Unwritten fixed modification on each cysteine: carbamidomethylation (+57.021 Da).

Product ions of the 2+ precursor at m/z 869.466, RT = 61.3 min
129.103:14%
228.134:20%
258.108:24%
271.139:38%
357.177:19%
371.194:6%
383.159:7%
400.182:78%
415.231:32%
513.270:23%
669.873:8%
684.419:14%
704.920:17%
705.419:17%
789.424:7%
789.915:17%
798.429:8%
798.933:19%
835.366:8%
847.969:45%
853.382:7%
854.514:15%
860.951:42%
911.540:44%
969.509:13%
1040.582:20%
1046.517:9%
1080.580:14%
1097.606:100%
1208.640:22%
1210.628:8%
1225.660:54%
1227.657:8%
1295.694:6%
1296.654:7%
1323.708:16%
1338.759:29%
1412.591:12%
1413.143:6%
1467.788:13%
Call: (carb)-VQELQGEGGIRLPNGK
P(correct): 99%
Modified residues: carbamylation on the N-terminus; Chemical formula: C73H124N24O25; Theoretical neutral mass: 1736.9169 Da; Share of listed intensity explained: 80%; Backbone bonds with an ion: 11 of 15
Marked peaks:
  129.103 y1-H2O
  228.134 internal-GGI
  258.108 internal-QE
  271.139 b2
  357.177 internal-EGGI
  371.194 internal-QEL
  383.159 b3-NH3
  400.182 b3
  415.231 y4
  513.270 b4
  669.873 y13++
  684.419 y6
  789.424 y15-H2O++
  789.915 y15-NH3++
  798.429 y15++
  854.514 y8
  860.951 parent-NH3++
  911.540 y9
  1040.582 y10
  1080.580 y11-NH3
  1097.606 y11
  1208.640 y12-NH3
  1210.628 b11
  1225.660 y12
  1323.708 b12
  1338.759 y13
  1467.788 y14

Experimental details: Species sampled: Homo sapiens. Recorded for this sample: strain: U2OS; treatment: untreated; time: 0 h; extract: His10-SUMO-2 conjugate purification (denaturing). The proteins were cleaved with trypsin. The spectra were recorded with HCD fragmentation.